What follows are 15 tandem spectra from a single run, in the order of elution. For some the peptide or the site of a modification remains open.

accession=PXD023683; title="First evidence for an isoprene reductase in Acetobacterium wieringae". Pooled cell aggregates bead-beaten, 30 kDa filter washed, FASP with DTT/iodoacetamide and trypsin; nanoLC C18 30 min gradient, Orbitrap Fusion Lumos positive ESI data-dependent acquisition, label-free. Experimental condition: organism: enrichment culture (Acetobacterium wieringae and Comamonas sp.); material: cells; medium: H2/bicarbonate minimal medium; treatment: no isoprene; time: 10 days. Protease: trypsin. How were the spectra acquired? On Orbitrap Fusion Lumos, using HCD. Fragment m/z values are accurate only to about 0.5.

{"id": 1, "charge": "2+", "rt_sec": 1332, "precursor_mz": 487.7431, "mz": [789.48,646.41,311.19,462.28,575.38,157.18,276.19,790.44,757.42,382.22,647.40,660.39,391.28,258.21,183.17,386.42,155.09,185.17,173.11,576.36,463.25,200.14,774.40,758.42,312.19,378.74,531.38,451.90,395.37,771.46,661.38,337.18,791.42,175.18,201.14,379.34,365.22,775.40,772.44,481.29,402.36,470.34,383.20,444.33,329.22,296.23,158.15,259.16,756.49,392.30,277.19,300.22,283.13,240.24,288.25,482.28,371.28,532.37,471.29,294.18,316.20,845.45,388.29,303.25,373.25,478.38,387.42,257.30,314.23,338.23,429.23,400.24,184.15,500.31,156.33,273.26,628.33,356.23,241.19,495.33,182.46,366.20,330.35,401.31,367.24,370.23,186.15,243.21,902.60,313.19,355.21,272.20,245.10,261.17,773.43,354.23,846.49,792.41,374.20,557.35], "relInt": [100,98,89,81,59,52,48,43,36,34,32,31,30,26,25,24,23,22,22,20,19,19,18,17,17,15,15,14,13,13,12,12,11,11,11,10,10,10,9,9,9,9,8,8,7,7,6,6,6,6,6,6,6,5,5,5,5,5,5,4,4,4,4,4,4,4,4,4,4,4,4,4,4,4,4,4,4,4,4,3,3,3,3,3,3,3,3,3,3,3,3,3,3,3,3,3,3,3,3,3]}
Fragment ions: {"276.19": "y2", "391.28": "y3", "462.28": "y4", "575.38": "y5", "646.41": "y6", "774.40": "y7", "845.45": "y8", "201.14": "b2", "329.22": "b3", "400.24": "b4", "258.21": "y2-H2O", "373.25": "y3-H2O", "444.33": "y4-H2O", "557.35": "y5-H2O", "756.49": "y7-H2O", "757.42": "y7-NH3", "183.17": "b2-H2O", "311.19": "b3-H2O", "382.22": "b4-H2O", "495.33": "b5-H2O", "173.11": "a2", "392.30": "y3 13C", "463.25": "y4 13C", "576.36": "y5 13C", "647.40": "y6 13C", "758.42": "y7-NH3 13C", "775.40": "y7 13C", "846.49": "y8 13C"}
Suggested sequence: EAQALADEK (confidence 0.99)
Monoisotopic mass: 973.4716 Da
Share of listed intensity explained: 51%
Bond coverage: 7 of 8

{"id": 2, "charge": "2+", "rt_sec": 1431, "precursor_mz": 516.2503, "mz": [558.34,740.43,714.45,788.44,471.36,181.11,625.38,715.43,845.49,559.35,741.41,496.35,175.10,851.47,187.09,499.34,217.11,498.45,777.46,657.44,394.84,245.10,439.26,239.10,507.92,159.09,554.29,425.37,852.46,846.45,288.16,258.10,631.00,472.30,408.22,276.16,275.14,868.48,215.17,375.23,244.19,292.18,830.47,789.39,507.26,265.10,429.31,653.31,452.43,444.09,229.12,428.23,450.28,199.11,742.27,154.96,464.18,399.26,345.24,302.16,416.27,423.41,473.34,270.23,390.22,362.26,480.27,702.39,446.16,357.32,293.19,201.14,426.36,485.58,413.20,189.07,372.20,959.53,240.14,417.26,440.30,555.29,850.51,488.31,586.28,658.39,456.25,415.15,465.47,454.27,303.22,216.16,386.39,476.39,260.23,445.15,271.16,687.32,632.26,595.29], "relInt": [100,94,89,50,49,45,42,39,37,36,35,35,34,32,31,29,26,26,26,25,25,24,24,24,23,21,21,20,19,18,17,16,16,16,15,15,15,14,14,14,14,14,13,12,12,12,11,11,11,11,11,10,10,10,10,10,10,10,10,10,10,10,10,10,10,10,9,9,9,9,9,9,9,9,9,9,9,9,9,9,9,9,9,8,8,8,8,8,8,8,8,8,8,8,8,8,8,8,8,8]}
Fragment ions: {"175.10": "y1", "303.22": "y2", "471.36": "y4", "558.34": "y5", "657.44": "y6", "714.45": "y7", "845.49": "y8", "423.41": "y8++", "187.09": "b2", "375.23": "b4", "454.27": "y4-NH3", "456.25": "b5-H2O", "159.09": "a2", "507.26": "precursor-H2O++", "472.30": "y4 13C", "559.35": "y5 13C", "715.43": "y7 13C", "846.45": "y8 13C"}
Suggested sequence: GEMGVSPAQR (confidence 0.98)
Monoisotopic mass: 1030.4866 Da
Share of listed intensity explained: 30%
Bond coverage: 7 of 9

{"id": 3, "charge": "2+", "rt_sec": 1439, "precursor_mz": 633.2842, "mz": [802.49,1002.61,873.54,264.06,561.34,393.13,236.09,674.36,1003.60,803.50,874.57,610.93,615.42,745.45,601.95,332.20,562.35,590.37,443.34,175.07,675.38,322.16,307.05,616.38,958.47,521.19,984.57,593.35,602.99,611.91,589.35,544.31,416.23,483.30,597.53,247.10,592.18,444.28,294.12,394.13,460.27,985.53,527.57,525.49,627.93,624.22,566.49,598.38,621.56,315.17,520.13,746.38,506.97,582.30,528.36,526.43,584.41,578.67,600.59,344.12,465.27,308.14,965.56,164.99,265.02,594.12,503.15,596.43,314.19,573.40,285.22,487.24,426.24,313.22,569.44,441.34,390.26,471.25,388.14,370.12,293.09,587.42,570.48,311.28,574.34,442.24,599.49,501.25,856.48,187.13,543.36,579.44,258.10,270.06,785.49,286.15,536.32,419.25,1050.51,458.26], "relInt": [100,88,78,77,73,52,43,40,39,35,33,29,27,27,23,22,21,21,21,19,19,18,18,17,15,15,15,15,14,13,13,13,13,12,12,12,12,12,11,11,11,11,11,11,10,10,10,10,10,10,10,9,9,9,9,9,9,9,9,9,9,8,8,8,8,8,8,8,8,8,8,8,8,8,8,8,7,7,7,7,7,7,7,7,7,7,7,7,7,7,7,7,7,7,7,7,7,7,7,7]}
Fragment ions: nothing assigned
Suggested sequence: no peptide assigned

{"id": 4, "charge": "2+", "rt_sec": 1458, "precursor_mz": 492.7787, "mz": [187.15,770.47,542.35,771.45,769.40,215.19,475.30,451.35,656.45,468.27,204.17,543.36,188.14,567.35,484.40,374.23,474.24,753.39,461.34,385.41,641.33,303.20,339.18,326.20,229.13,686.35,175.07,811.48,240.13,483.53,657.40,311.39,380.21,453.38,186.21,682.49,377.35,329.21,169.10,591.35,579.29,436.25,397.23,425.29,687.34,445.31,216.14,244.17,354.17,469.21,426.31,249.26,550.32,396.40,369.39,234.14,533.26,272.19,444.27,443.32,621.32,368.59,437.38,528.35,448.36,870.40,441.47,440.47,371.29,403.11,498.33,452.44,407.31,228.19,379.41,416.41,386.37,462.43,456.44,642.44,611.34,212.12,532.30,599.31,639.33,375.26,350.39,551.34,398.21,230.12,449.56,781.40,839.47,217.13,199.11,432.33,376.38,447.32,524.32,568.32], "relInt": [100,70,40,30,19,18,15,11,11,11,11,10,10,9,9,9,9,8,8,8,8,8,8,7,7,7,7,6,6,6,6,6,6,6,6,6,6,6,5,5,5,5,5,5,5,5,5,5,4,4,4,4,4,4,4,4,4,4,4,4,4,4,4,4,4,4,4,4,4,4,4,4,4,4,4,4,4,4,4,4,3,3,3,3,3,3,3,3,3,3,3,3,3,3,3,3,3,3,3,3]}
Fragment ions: {"204.17": "y2", "303.20": "y3", "374.23": "y4", "445.31": "y5", "542.35": "y6", "656.45": "y7", "770.47": "y8", "215.19": "b2", "329.21": "b3", "443.32": "b4", "611.34": "b6", "781.40": "b8", "753.39": "y8-NH3", "425.29": "b4-H2O", "187.15": "a2", "543.36": "y6 13C", "657.40": "y7 13C", "771.45": "y8 13C"}
Suggested sequence: TINNPAAVGK (confidence 0.90)
Monoisotopic mass: 983.5400 Da
Share of listed intensity explained: 45%
Bond coverage: 7 of 9

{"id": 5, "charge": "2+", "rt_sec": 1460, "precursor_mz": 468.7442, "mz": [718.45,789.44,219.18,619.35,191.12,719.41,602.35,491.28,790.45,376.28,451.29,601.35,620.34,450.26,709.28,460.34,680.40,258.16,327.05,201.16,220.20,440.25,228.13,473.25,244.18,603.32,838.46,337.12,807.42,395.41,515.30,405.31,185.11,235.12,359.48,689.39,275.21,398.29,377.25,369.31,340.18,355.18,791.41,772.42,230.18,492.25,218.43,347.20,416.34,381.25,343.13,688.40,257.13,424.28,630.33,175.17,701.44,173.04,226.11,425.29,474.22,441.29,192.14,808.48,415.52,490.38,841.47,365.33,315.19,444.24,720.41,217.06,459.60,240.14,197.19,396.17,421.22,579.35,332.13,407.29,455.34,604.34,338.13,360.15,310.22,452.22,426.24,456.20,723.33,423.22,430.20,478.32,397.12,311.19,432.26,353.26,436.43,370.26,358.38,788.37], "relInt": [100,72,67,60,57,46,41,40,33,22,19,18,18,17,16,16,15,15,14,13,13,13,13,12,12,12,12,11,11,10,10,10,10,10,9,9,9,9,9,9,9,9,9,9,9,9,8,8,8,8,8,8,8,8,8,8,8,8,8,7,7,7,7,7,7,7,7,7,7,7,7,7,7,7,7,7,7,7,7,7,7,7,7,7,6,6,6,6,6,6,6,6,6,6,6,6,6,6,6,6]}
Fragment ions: {"275.21": "y2", "376.28": "y3", "491.28": "y4", "619.35": "y5", "718.45": "y6", "789.44": "y7", "395.41": "y7++", "219.18": "b2", "258.16": "y2-NH3", "473.25": "y4-H2O", "601.35": "y5-H2O", "602.35": "y5-NH3", "701.44": "y6-NH3", "201.16": "b2-H2O", "191.12": "a2", "772.42": "b7-H2O or y7-NH3", "492.25": "y4 13C", "603.32": "y5-NH3 13C", "620.34": "y5 13C", "719.41": "y6 13C"}
Suggested sequence: FAVQDTQK (confidence 0.98)
Monoisotopic mass: 935.4712 Da
Share of listed intensity explained: 47%
Bond coverage: 6 of 7

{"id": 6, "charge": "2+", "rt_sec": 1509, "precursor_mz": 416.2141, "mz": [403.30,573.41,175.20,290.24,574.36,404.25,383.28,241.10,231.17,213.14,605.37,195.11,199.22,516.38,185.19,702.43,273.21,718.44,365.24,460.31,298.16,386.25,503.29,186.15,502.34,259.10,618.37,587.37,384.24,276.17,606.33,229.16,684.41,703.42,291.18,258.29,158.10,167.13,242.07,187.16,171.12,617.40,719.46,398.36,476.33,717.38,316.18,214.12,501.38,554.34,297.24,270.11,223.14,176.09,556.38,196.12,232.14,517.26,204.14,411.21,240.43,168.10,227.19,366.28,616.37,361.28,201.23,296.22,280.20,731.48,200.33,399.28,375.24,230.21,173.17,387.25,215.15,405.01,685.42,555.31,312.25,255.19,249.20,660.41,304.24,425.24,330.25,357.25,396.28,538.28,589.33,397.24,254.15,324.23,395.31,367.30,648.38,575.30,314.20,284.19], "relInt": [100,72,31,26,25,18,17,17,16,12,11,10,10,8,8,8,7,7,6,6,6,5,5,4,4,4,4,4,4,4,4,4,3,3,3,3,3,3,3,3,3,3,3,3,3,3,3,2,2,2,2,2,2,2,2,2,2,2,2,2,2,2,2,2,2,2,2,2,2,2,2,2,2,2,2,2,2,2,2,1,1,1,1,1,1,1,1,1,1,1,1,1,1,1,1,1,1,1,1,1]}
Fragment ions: {"175.20": "y1", "290.24": "y2", "403.30": "y3", "516.38": "y4", "573.41": "y5", "702.43": "y6", "259.10": "b2", "316.18": "b3", "273.21": "y2-NH3", "386.25": "y3-NH3", "556.38": "y5-NH3", "684.41": "y6-H2O", "241.10": "b2-H2O", "298.16": "b3-H2O", "231.17": "a2", "387.25": "y3-NH3 13C", "404.25": "y3 13C", "517.26": "y4 13C", "574.36": "y5 13C", "703.42": "y6 13C"}
Suggested sequence: EEGIIDR (confidence 0.95)
Monoisotopic mass: 830.4134 Da
Share of listed intensity explained: 60%
Bond coverage: 6 of 6

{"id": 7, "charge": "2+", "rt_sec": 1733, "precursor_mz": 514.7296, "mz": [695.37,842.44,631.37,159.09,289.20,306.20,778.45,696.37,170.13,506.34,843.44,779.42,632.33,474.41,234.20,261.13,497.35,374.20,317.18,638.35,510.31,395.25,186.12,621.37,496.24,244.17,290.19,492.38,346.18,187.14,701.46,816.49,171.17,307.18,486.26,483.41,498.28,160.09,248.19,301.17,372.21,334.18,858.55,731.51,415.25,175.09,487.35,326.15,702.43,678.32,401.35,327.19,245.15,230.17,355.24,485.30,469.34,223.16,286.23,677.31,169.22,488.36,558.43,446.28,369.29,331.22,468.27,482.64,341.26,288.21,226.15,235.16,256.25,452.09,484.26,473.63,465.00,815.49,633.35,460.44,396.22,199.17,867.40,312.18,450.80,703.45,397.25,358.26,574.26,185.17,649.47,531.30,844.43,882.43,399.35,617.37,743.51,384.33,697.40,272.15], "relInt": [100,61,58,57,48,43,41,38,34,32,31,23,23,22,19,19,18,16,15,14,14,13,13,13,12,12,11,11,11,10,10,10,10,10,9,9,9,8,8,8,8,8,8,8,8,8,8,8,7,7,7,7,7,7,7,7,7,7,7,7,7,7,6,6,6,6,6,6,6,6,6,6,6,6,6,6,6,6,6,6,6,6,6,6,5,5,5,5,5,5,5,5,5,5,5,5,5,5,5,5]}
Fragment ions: {"248.19": "y2", "395.25": "y3", "510.31": "y4", "638.35": "y5", "695.37": "y6", "842.44": "y7", "334.18": "b2", "882.43": "b7", "230.17": "y2-H2O", "677.31": "y6-H2O", "678.32": "y6-NH3", "617.37": "b5-NH3", "306.20": "a2", "696.37": "y6 13C", "843.44": "y7 13C"}
Suggested sequence: WFGQDM[+15.9949]TK (confidence 0.99)
Monoisotopic mass: 1027.4433 Da
Share of listed intensity explained: 28%
Bond coverage: 7 of 7

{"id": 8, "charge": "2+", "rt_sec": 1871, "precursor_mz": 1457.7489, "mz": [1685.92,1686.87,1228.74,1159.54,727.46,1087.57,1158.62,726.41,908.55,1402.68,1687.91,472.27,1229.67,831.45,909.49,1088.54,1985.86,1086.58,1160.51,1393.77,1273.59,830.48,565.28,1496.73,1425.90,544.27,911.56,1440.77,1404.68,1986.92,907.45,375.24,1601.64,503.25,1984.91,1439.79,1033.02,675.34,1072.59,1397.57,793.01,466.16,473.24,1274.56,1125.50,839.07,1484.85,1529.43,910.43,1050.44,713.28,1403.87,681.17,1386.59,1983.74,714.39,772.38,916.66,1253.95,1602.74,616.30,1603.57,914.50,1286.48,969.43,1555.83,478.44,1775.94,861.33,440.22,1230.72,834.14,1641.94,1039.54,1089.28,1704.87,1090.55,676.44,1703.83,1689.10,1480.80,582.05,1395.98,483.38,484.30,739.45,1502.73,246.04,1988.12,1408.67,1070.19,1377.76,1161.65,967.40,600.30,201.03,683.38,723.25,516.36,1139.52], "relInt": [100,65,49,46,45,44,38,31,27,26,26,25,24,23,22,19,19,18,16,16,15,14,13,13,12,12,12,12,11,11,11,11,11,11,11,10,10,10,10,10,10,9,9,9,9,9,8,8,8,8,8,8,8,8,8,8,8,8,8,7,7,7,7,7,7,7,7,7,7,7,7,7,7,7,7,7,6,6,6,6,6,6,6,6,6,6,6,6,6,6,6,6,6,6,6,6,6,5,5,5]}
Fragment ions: nothing assigned
Suggested sequence: none found

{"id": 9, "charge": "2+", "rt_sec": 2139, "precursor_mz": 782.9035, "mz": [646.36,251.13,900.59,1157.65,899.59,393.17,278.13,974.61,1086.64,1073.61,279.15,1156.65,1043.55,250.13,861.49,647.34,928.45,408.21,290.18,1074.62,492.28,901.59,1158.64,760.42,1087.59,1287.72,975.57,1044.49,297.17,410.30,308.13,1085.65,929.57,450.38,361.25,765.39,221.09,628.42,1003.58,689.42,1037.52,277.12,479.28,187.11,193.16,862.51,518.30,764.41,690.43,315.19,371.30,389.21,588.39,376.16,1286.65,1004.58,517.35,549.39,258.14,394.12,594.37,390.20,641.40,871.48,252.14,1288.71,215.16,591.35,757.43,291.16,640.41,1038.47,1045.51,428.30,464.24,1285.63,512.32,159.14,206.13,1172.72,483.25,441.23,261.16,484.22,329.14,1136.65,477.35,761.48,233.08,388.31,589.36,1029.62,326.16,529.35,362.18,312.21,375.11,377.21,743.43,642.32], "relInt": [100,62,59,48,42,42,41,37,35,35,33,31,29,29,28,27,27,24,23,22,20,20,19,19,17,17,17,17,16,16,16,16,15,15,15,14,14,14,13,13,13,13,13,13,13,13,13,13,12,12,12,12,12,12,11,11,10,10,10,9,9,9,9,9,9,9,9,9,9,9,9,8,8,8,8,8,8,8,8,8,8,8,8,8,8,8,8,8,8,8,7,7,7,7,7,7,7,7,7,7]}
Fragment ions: {"549.39": "y5", "646.36": "y6", "760.42": "y7", "861.49": "y8", "974.61": "y9", "1073.61": "y10", "1172.72": "y11", "1287.72": "y12", "278.13": "b2", "393.17": "b3", "492.28": "b4", "591.35": "b5", "743.43": "y7-NH3", "261.16": "b2-NH3", "375.11": "b3-H2O", "376.16": "b3-NH3", "250.13": "a2", "464.24": "a4", "394.12": "b3 13C", "647.34": "y6 13C", "761.48": "y7 13C", "862.51": "y8 13C", "975.57": "y9 13C", "1074.62": "y10 13C", "1288.71": "y12 13C"}
Suggested sequence: NYDVVLTNPPFGTK (confidence 0.99)
Monoisotopic mass: 1563.7933 Da
Share of listed intensity explained: 33%
Bond coverage: 8 of 13

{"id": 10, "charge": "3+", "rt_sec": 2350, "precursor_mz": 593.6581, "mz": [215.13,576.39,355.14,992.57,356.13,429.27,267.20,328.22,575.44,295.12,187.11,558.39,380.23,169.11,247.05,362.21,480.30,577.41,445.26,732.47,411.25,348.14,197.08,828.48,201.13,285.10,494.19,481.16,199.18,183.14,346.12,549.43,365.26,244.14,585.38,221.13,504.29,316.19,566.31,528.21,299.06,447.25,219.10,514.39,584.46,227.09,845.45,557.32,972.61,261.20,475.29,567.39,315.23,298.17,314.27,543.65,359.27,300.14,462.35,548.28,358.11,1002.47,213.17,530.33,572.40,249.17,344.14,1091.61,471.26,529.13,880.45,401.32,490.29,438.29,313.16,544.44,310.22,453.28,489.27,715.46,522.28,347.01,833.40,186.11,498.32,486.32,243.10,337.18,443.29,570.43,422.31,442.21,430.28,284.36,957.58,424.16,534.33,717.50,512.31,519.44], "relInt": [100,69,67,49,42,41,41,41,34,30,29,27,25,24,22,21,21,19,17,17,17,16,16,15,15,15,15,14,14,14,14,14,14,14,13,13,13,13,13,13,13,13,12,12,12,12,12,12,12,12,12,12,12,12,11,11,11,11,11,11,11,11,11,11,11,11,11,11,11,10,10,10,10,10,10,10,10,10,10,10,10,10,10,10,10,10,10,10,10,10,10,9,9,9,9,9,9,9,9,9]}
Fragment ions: {"504.29": "y10++", "298.17": "b3", "429.27": "b4", "215.13": "b4++", "957.58": "b9", "585.38": "b11++", "576.39": "b11-H2O++", "430.28": "b4 13C"}
Suggested sequence: AILMDLDGQVLAHAGVR (confidence 0.40)

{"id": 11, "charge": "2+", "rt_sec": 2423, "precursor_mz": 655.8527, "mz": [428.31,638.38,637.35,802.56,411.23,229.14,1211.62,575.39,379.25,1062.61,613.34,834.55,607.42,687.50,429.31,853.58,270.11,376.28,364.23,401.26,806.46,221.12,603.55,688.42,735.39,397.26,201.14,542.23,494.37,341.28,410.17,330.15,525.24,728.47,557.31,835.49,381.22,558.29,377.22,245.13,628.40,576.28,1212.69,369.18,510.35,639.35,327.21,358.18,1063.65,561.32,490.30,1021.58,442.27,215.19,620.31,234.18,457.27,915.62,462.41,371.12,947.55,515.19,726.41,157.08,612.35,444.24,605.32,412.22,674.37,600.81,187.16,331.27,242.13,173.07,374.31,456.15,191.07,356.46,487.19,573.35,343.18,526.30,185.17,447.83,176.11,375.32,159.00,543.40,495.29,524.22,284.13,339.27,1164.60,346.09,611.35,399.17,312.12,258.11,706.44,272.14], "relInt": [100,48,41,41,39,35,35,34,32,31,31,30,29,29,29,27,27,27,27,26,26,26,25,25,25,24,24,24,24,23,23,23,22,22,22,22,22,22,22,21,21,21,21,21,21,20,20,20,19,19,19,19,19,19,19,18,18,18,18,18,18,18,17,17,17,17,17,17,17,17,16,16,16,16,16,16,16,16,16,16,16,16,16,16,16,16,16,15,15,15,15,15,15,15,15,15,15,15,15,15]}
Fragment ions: {"234.18": "y2", "381.22": "y3", "494.37": "y4", "607.42": "y5", "706.44": "y6", "853.58": "y7", "1211.62": "y11", "157.08": "b2", "605.32": "b6", "1164.60": "b11", "364.23": "y3-NH3", "1212.69": "y11 13C"}
Suggested sequence: VGGDEFVILFSK (confidence 0.90)
Monoisotopic mass: 1309.6918 Da
Share of listed intensity explained: 12%
Bond coverage: 9 of 11

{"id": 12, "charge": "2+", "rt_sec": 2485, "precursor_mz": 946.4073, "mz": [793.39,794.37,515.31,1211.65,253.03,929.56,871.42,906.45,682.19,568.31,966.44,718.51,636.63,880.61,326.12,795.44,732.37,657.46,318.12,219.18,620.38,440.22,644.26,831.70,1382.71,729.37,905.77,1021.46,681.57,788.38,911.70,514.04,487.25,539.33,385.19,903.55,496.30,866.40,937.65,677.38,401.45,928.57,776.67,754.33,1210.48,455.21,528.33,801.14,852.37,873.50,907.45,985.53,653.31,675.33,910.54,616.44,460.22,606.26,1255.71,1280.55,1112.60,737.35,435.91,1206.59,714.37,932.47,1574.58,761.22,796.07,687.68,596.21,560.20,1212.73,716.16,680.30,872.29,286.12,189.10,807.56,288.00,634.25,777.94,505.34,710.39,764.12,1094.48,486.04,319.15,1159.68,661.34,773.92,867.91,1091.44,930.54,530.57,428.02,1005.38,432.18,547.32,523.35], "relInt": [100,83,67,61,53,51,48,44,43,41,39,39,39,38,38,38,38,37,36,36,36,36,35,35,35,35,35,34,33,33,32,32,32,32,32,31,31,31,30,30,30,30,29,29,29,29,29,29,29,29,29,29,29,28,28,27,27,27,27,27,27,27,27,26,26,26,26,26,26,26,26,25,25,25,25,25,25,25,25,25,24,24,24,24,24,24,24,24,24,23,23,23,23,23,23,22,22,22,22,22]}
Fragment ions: nothing assigned
Suggested sequence: no confident match

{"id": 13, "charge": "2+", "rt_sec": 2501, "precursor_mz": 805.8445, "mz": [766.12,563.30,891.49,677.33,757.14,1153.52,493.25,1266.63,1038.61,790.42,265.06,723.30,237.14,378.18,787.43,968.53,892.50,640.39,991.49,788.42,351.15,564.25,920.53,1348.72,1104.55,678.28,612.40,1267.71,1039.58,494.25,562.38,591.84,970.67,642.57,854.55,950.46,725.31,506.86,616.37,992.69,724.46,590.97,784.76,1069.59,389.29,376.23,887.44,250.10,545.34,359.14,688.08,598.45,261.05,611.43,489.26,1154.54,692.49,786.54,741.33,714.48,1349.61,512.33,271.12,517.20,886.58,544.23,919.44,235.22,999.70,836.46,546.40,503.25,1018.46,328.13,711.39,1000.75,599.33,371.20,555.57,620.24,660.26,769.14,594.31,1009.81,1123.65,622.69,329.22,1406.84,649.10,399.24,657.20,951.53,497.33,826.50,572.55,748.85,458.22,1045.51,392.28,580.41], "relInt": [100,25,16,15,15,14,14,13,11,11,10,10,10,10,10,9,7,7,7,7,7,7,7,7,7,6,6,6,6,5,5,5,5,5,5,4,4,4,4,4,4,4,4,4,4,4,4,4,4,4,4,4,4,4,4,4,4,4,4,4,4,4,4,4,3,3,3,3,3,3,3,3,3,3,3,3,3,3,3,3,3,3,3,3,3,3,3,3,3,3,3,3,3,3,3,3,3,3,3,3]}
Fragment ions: nothing assigned
Suggested sequence: unidentified

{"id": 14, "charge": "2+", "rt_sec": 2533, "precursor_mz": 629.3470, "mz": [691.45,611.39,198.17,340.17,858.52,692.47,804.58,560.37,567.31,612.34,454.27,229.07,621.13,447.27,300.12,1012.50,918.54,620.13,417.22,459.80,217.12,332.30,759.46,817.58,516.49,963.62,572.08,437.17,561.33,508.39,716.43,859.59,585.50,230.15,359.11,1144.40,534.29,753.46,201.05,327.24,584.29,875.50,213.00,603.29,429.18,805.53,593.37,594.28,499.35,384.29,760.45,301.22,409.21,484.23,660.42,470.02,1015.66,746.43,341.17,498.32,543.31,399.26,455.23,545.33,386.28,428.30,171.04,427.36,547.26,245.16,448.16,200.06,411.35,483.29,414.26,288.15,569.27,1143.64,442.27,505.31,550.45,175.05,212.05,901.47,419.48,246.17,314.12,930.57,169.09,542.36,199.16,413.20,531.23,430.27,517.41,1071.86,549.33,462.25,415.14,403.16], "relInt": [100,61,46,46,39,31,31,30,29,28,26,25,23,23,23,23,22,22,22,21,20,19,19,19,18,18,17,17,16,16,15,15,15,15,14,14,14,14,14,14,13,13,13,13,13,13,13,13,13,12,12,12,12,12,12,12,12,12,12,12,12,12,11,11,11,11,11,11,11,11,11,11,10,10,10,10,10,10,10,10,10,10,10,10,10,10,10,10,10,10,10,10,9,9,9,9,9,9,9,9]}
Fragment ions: nothing assigned
Suggested sequence: unassigned

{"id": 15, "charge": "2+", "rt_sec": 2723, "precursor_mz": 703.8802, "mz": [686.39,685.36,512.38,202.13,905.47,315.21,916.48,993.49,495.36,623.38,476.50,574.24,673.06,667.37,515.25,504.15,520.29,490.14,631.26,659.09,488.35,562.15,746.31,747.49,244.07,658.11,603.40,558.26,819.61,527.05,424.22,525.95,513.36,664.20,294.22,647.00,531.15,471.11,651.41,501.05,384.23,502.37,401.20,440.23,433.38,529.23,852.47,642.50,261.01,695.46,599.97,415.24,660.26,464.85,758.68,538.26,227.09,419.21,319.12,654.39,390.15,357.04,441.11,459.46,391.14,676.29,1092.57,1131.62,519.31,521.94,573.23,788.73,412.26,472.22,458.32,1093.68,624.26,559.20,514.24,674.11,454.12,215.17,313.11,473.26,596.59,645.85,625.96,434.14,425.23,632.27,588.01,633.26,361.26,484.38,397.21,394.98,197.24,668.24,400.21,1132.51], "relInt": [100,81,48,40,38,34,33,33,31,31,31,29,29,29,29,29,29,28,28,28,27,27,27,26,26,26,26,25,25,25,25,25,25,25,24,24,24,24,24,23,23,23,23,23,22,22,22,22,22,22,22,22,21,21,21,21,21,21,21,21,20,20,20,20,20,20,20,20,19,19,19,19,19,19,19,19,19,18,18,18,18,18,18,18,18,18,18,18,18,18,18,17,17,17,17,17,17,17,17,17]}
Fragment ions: nothing assigned
Suggested sequence: not identified